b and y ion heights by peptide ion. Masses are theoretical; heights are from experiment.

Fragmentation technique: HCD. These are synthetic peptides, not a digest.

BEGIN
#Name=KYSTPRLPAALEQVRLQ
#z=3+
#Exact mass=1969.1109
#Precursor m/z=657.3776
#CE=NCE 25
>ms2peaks
147.0764   61 = y1+
260.1605   12 = y2+
292.1656   12 = b2+
379.1976   2 = b3+
416.2616   7 = y3+
480.2453   3 = b4+
515.3300   7 = y4+
543.3087   7 = b10++
599.8508   12 = b11++
643.3886   15 = y5+
664.3721   11 = b12++
728.4014   10 = b13++
745.9437   11 = y13++
772.4312   12 = y6+
796.4676   7 = y14++
839.9836   88 = y15++
912.5281   18 = b16++
921.5153   100 = y16++
END

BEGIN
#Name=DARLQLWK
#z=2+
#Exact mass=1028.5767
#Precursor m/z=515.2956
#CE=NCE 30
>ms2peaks
147.1128   63 = y1+
292.6612   10 = b5++
333.1921   37 = y2+
343.1725   7 = b3+
442.2429   7 = b7++
446.2762   10 = y3+
456.2565   3 = b4+
457.7822   60 = y7++
584.3151   40 = b5+
697.3992   100 = b6+
883.4785   53 = b7+
END

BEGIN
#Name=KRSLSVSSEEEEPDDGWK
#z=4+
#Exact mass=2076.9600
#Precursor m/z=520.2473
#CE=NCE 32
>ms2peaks
147.1128   16 = y1+
333.1921   6 = y2+
359.1638   67 = y6++
379.7296   4 = b7++
390.2136   22 = y3+
423.2456   7 = b8++
485.3195   3 = b4+
487.7669   29 = b9++
505.2405   20 = y4+
552.2882   59 = b10++
616.8095   52 = b11++
620.2675   23 = y5+
671.4199   8 = b6+
681.3308   13 = b12++
717.3203   100 = y6+
758.4519   7 = b7+
845.4839   2 = b8+
846.3629   7 = y7+
974.5266   6 = b9+
1103.5691   3 = b10+
END

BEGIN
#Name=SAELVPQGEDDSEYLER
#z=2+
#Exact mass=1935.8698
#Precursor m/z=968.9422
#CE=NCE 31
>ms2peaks
159.0764   15 = b2+
175.1190   4 = y1+
288.1190   57 = b3+
304.1616   2 = y2+
401.2031   41 = b4+
417.2456   2 = y3+
500.2715   6 = b5+
580.3090   5 = y4+
670.7837   1 = y11++
709.3515   1 = y5+
719.3101   30 = y12++
768.8442   2 = y13++
796.3835   14 = y6+
911.4105   9 = y7+
1026.4375   5 = y8+
1155.4800   2 = y9+
1212.5015   14 = y10+
1340.5601   2 = y11+
1437.6128   100 = y12+
1536.6813   4 = y13+
END

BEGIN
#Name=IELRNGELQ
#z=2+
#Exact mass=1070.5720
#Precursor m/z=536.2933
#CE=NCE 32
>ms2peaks
147.0764   68 = y1+
243.1339   20 = b2+
260.1605   15 = y2+
406.7167   4 = b7++
512.3191   3 = b4+
626.3621   2 = b5+
683.3835   12 = b6+
716.3686   8 = y6+
812.4261   100 = b7+
829.4526   30 = y7+
925.5101   32 = b8+
958.4952   15 = y8+
END

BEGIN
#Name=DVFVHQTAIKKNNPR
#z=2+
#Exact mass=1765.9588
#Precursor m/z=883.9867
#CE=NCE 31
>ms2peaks
175.1190   7 = y1+
215.1026   17 = b2+
272.1717   12 = y2+
362.1711   49 = b3+
386.2146   6 = y3+
461.2395   13 = b4+
500.2576   14 = y4+
585.3411   10 = y10++
598.2984   26 = b5+
628.3525   23 = y5+
653.8705   100 = y11++
703.4048   30 = y12++
726.3569   22 = b6+
756.4475   22 = y6+
776.9390   30 = y13++
826.4732   24 = y14++
827.4046   8 = b7+
869.5316   18 = y7+
898.4418   8 = b8+
940.5687   24 = y8+
1011.5258   8 = b9+
1041.6163   57 = y9+
1139.6207   6 = b10+
1169.6749   57 = y10+
1306.7339   50 = y11+
1405.8022   8 = y12+
1495.8016   5 = b13+
END

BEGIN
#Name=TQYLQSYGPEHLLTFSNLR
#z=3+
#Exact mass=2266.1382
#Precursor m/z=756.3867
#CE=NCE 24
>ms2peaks
175.1190   1 = y1+
230.1135   67 = b2+
393.1768   28 = b3+
489.2780   3 = y4+
506.2609   7 = b4+
550.8142   3 = y9++
634.3195   3 = b5+
636.3464   4 = y5+
652.7990   1 = b11++
663.8619   9 = y11++
692.3726   24 = y12++
709.3409   2 = b12++
721.3515   2 = b6+
737.3940   10 = y6+
765.8830   1 = b13++
773.9042   16 = y13++
817.4203   39 = y14++
850.4781   8 = y7+
881.4496   32 = y15++
937.9916   39 = y16++
963.5622   4 = y8+
1019.5233   100 = y17++
1100.6211   2 = y9+
1326.7164   2 = y11+
1383.7379   3 = y12+
END

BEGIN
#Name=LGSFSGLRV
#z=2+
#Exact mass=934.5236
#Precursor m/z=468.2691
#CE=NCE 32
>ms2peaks
118.0863   2 = y1+
171.1128   29 = b2+
258.1448   13 = b3+
274.1874   3 = y2+
339.7003   2 = y6++
387.2714   3 = y3+
409.7296   1 = b8++
444.2929   25 = y4+
531.3250   77 = y5+
678.3933   34 = y6+
765.4254   49 = y7+
822.4468   100 = y8+
END

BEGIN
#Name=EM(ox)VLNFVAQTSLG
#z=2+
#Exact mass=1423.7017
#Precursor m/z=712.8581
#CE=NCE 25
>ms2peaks
189.1234   84 = y2+
276.1554   35 = y3+
277.0853   24 = b2+
376.1537   24 = b3+
377.2031   37 = y4+
489.2378   19 = b4+
505.2617   24 = y5+
576.2988   42 = y6+
603.2807   21 = b5+
675.3672   18 = y7+
750.3491   47 = b6+
849.4175   100 = b7+
920.4546   40 = b8+
1048.5132   26 = b9+
END

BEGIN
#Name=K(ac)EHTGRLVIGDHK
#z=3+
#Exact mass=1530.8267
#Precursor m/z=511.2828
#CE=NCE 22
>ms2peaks
147.1128   5 = y1+
284.1717   38 = y2+
300.1554   4 = b2+
432.7379   2 = b7++
437.2143   1 = b3+
456.2201   1 = y4+
482.2722   10 = b8++
538.8142   5 = b9++
548.3171   2 = y10++
569.3042   3 = y5+
616.8466   11 = y11++
624.8384   100 = b11++
681.3679   2 = y12++
693.3679   13 = b12++
END

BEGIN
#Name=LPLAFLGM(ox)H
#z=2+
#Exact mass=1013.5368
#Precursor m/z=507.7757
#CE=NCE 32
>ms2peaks
156.0768   35 = y1+
211.1441   79 = b2+
303.1122   9 = y2+
324.2282   13 = b3+
360.1336   34 = y3+
395.2653   12 = b4+
402.7073   2 = y7++
451.2336   100 = y8++
473.2177   29 = y4+
542.3337   7 = b5+
620.2861   47 = y5+
655.4178   3 = b6+
691.3232   94 = y6+
804.4073   53 = y7+
901.4600   16 = y8+
END